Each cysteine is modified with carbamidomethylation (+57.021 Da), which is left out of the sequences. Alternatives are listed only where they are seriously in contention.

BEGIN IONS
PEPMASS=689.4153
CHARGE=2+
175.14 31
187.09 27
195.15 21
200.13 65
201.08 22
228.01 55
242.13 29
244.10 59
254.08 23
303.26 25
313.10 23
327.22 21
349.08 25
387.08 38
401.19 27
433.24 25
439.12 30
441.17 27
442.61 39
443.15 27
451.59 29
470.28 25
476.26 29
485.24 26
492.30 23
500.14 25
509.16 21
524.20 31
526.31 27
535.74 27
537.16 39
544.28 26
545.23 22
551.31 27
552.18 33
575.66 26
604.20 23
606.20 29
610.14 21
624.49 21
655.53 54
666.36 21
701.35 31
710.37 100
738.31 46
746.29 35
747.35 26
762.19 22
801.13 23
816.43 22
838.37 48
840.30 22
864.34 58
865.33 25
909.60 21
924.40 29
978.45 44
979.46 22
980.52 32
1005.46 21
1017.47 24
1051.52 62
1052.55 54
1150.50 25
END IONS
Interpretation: NLVAAAKPQLQPK (99%)
Error: +1.5 ppm
Share of listed intensity explained: 28%
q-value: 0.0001
Peak labels: 710.37 is y6 | 200.13 is a2 | 1051.52 is y10 | 244.10 is y2 | 228.01 is b2 | 838.37 is y7 | 980.52 is y9 | 526.31 is y10^2 | 441.17 is a5 | 485.24 is y4 | 1150.50 is y11 | 909.60 is y8 | 327.22 is b3

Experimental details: Sample from Trichodesmium erythraeum IMS101. Recorded for this sample: strain: IMS101. Digestion was done with trypsin. The instrument was Orbitrap Fusion. Fragments were measured at unit resolution, so match them within 0.5 m/z.